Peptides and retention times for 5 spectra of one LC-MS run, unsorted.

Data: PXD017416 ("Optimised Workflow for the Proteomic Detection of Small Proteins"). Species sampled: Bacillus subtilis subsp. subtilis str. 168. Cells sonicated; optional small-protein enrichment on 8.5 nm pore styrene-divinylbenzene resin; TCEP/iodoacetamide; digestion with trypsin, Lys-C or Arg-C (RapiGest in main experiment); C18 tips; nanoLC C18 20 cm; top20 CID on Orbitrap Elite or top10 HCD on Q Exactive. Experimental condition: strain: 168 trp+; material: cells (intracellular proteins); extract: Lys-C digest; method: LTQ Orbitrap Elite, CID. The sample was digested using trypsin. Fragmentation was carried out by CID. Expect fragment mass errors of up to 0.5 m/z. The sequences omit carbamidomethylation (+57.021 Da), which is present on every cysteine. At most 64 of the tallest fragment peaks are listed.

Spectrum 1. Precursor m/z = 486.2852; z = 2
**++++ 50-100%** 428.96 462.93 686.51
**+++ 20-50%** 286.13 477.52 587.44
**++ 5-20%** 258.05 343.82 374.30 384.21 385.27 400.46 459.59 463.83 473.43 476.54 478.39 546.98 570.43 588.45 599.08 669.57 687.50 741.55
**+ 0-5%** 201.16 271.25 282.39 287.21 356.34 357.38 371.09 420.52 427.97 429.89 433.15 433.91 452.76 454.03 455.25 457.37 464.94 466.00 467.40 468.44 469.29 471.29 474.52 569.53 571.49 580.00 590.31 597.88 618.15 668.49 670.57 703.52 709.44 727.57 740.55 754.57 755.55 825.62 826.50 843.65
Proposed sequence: ERVNVNLK
Reliability: 95%
Marked peaks:
- b2, 286.13
- y6^2+, 343.82
- y3-H2O, 356.34
- y3, 374.30
- b3, 385.27
- a4, 471.29
- y4, 473.43
- y4 iso1, 474.52
- precursor-H2O^2+, 477.52
- y5, 587.44
- y5 iso1, 588.45
- y6-H2O, 668.49
- y6, 686.51
- y6 iso1, 687.50
RT (min): 16.0

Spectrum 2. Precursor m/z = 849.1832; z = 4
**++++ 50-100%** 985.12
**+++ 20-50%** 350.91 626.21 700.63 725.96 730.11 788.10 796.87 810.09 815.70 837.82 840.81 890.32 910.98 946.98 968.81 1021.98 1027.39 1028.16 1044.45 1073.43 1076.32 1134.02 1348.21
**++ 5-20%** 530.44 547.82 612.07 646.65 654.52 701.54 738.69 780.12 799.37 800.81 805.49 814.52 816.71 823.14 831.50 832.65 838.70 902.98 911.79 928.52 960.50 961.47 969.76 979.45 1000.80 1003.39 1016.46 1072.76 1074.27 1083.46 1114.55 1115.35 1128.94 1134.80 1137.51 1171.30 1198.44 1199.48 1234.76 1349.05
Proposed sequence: TGGVQNGITRHEGPAVVFDSQDEALDGIINRK
Reliability: 99%
Marked peaks:
- y6^2+, 350.91
- y4, 530.44
- b13^2+, 654.52
- y6, 700.63
- y13^2+, 730.11
- b15^2+, 738.69
- b16^2+, 788.10
- b17^2+, 837.82
- y8, 928.52
- b19^2+, 968.81
- y28^3+, 1027.39
- y19^2+, 1044.45
- y20^2+, 1072.76
- b21^2+, 1076.32
- b31^3+, 1083.46
- b22^2+, 1134.02
- y21^2+, 1137.51
- b23^2+, 1198.44
RT (min): 38.6

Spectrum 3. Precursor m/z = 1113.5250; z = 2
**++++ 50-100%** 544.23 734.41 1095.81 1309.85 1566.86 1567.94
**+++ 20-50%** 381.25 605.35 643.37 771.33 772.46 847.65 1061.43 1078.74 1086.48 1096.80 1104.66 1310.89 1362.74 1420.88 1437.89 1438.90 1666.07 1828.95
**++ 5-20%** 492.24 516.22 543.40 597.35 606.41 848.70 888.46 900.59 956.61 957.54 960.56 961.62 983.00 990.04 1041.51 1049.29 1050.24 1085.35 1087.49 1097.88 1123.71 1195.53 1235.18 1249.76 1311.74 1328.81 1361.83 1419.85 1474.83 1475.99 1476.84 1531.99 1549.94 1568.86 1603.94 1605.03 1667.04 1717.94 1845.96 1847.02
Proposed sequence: QPGDYVEQGEYLLELETDK
Reliability: 99%
Marked peaks:
- b4-NH3, 381.25
- y4, 492.24
- b5-H2O, 543.40
- b5-NH3, 544.23
- y5, 605.35
- y5 iso1, 606.41
- b6-NH3, 643.37
- y6, 734.41
- b7-H2O, 771.33
- b7-NH3, 772.46
- y7, 847.65
- y7 iso1, 848.70
- b8-NH3, 900.59
- b9-H2O, 956.61
- b9-NH3, 957.54
- y8, 960.56
- y8 iso1, 961.62
- b10-NH3, 1086.48
- b10-NH3 iso1, 1087.49
- precursor-H2O^2+, 1104.66
- y9, 1123.71
- b11-NH3, 1249.76
- y11, 1309.85
- y11 iso1, 1310.89
- b12-H2O, 1361.83
- b12-NH3, 1362.74
- y12-H2O, 1419.85
- y12-NH3, 1420.88
- y12, 1437.89
- y12 iso1, 1438.90
- b13-H2O, 1474.83
- y13-NH3, 1549.94
- y13, 1566.86
- y13 iso1, 1567.94
- b14-H2O, 1603.94
- y14, 1666.07
- y14 iso1, 1667.04
- b15-NH3, 1717.94
- y15, 1828.95
- b16-H2O, 1845.96
- b16-H2O iso1, 1847.02
RT (min): 54.0

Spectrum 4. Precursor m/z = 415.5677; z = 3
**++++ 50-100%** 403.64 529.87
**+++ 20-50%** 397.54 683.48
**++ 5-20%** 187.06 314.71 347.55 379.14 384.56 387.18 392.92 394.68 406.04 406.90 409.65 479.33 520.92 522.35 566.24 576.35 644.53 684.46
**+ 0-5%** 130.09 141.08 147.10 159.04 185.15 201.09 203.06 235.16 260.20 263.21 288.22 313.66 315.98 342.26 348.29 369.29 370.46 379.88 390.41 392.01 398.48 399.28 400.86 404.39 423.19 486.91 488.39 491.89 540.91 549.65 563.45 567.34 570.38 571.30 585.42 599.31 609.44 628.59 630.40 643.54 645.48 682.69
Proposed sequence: GETEAEVIRLK
Reliability: 95%
Marked peaks:
- y1, 147.10
- a2, 159.04
- b2, 187.06
- y5^2+, 314.71
- y7-H2O^2+ or b8-H2O^2+, 406.04
- y8^2+, 479.33
- y9-H2O^2+, 520.92
- y9^2+, 529.87
- y5, 628.59
RT (min): 23.3

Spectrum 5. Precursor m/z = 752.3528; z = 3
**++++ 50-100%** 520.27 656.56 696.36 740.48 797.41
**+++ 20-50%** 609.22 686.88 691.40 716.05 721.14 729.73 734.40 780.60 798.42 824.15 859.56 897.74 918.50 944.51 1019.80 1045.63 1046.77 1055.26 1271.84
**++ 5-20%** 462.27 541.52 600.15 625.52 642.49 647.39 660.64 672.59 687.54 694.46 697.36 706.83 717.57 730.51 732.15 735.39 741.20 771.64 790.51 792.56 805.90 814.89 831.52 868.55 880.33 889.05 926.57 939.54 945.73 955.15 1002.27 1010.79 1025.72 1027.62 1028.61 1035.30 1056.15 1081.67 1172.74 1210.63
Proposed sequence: KYDIPTAEYETFTSFDEAK
Reliability: 99%
Marked peaks:
- y4, 462.27
- b4, 520.27
- b9^2+, 541.52
- y5, 609.22
- b11-H2O^2+, 647.39
- b11^2+, 656.56
- y6, 696.36
- y6 iso1, 697.36
- b12^2+, 729.73
- b13^2+, 780.60
- y7, 797.41
- y7 iso1, 798.42
- b14^2+, 824.15
- y15^2+, 868.55
- b15^2+, 897.74
- b8, 918.50
- y8, 944.51
- b16^2+, 955.15
- b17^2+, 1019.80
- y9, 1045.63
- b18^2+, 1055.26
- b10, 1210.63
RT (min): 43.9